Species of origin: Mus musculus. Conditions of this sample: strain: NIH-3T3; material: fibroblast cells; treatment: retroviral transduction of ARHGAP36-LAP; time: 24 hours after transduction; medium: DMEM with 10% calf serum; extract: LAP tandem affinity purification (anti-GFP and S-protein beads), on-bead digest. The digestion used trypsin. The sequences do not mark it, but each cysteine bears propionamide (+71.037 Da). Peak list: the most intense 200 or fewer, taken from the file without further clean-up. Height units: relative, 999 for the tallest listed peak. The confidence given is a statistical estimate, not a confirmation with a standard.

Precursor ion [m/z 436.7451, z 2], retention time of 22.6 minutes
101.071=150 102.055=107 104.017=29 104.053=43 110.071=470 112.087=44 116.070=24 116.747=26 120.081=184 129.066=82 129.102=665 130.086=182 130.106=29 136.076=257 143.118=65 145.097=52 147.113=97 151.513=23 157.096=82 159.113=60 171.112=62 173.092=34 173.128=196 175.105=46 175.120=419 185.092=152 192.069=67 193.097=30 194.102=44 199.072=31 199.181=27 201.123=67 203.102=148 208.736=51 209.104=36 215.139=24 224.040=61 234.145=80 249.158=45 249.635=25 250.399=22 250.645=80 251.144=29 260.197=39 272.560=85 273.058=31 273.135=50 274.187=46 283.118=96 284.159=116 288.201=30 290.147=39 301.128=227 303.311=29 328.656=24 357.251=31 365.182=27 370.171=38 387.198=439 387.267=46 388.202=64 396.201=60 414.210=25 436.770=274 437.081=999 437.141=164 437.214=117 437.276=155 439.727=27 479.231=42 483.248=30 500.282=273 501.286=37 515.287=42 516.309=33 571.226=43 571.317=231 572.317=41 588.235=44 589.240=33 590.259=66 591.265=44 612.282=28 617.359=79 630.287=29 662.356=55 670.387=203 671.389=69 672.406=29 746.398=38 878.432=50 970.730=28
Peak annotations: 175.120 y1, 290.147 y2, 500.282 y4, 250.645 y4(2+), 571.317 y5, 670.387 y6, 203.102 b2, 185.092 b2-H2O, 284.159 b3-H2O, 175.105 a2, 112.087 imm(R-NH3), 251.144 y4(2+)+i, 501.286 y4+i, 572.317 y5+i, 671.389 y6+i
Rank 1: TTVAPLDR
Conf.: 98%
Modifications: none
Chemical formula: C37H65N11O13
Monoisotopic mass: 871.4763 Da
Error: -0.8 ppm
Intensity explained: 21%
Bonds covered: 5 of 7
Protein match: Solute carrier family 25 member 16 (Slc25a16, Q8C0K5)
Measured neutral mass: 871.476 Da
Stretches of unproven order: P5-L6